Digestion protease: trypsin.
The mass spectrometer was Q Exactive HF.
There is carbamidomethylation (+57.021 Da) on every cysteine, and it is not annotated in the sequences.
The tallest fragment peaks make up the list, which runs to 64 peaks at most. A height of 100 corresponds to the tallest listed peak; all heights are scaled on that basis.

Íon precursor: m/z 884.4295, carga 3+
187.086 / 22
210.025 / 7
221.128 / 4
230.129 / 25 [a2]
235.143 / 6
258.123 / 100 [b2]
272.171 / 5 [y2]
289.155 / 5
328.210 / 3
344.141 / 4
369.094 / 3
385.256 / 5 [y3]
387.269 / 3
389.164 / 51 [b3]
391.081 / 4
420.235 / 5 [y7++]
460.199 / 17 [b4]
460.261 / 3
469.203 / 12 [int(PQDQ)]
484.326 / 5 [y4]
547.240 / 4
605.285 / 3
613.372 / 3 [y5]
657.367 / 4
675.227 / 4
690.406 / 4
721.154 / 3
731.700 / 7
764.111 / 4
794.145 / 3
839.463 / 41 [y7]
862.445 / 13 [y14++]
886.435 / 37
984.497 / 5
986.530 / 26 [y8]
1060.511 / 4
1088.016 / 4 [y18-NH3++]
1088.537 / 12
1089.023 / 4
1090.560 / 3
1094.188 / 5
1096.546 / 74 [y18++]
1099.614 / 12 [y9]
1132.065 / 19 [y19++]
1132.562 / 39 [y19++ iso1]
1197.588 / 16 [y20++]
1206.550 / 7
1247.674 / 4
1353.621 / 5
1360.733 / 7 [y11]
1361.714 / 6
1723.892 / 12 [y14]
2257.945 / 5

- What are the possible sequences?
  AWMAPQDQPHENFIFPEEVLPR
Probability: 0.99

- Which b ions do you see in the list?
  b2, b3 and b4.